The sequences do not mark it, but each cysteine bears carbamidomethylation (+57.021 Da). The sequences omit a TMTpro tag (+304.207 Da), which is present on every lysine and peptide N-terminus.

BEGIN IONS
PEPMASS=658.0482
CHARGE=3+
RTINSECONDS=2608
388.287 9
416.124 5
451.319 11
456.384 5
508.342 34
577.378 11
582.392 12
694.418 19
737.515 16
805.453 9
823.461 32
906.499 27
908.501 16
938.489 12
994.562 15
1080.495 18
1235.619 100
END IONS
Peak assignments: 451.319 = y1, 508.342 = y2, 694.418 = y3, 737.515 = b1, 805.453 = y4-H2O, 823.461 = y4, 938.489 = y5, 1235.619 = y8
First choice: KPAEDEWGK
Reliability: 0.99
Modified residues: only the fixed ones
Chemical formula: C71[13C]21H145N15[15N]6O25
Cleavages seen: 6 of 8
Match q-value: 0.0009
Protein: Ferritin light chain (FTL, P02792)
Position in protein: 84-92
Protein's organism: Homo sapiens
Order not shown by the fragments: P2-E4

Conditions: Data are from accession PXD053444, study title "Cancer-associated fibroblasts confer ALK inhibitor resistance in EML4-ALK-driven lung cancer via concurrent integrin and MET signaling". organism=Homo sapiens. Conditions of this sample: run type: fraction series; extract: whole proteome (no phospho-enrichment); tmt channels: vehicle (DMSO) or ALK inhibitor (AL1), monoculture or coculture with fibroblasts, 4 replicates each; fraction: 15. Digestion was done with trypsin. MS instrument: Q Exactive.